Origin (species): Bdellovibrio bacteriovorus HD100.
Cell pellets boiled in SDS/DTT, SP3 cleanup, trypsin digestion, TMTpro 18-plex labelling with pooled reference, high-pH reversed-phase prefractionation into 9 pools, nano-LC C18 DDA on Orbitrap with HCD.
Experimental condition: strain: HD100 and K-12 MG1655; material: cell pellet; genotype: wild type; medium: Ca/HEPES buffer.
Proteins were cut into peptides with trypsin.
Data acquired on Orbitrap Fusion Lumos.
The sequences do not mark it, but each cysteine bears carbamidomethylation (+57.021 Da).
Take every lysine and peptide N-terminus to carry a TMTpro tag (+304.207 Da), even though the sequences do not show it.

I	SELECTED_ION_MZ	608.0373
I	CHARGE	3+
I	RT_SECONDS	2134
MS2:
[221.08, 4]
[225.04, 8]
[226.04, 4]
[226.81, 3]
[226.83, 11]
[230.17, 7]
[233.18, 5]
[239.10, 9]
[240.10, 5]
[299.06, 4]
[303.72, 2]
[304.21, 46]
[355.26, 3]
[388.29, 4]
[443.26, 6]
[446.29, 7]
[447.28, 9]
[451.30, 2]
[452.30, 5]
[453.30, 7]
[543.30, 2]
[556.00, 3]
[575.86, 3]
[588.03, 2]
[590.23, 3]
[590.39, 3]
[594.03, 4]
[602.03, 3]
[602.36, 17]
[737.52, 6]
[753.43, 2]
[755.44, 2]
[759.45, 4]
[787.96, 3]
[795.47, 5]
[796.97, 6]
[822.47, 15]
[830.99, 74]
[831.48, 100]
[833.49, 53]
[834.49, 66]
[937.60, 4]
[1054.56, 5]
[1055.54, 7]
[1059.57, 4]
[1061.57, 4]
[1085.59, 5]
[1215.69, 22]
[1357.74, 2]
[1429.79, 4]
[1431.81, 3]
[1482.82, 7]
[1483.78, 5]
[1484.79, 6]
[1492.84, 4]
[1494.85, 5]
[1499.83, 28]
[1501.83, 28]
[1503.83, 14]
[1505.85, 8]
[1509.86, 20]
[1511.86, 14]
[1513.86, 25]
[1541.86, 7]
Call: KAEYDKR 0.75; alternatively something unlisted 0.25
Measured neutral mass: 1821.090 Da
Marked peaks: 304.21 [y2²⁺] | 443.26 [y4²⁺] | 543.30 [y6²⁺] | 590.39 [y2-NH3] | 602.03 [p-H2O³⁺] | 602.36 [p-NH3³⁺] | 737.52 [b1] | 937.60 [b3] | 1085.59 [y6] | 1215.69 [b5]